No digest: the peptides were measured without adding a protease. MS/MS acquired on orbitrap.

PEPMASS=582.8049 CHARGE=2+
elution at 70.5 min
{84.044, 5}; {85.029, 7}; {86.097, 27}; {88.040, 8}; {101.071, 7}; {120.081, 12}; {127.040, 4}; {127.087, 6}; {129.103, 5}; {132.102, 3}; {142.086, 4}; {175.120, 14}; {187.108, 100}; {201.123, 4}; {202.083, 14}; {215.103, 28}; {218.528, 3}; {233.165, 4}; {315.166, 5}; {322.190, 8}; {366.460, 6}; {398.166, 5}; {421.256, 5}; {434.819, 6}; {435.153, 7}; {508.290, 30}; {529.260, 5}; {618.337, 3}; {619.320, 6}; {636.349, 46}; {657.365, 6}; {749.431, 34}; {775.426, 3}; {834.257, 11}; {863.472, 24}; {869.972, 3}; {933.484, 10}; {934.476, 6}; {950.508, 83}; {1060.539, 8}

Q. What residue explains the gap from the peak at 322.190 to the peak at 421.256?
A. A residue mass of 99.068, that of valine (V), matches the observed gap of 99.066.

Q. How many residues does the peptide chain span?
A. 10 residues.

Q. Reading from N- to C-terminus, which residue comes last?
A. That is arginine (R).

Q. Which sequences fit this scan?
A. DVSNLQSVFR (0.99)

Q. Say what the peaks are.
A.
Q-NH3 immonium 84.044
L/I immonium 86.097
a1+ 88.040
Q immonium 101.071
F immonium 120.081
y1+ 175.120
a2+ 187.108
internal-SN 202.083
b2+ 215.103
internal-SNL 315.166
y2+ 322.190
b4-H2O+ 398.166
y3+ 421.256
y4+ 508.290
b5+ 529.260
y5-H2O+ 618.337
y5-NH3+ 619.320
y5+ 636.349
y6+ 749.431
y7+ 863.472
y8-NH3+ 933.484
y8+ 950.508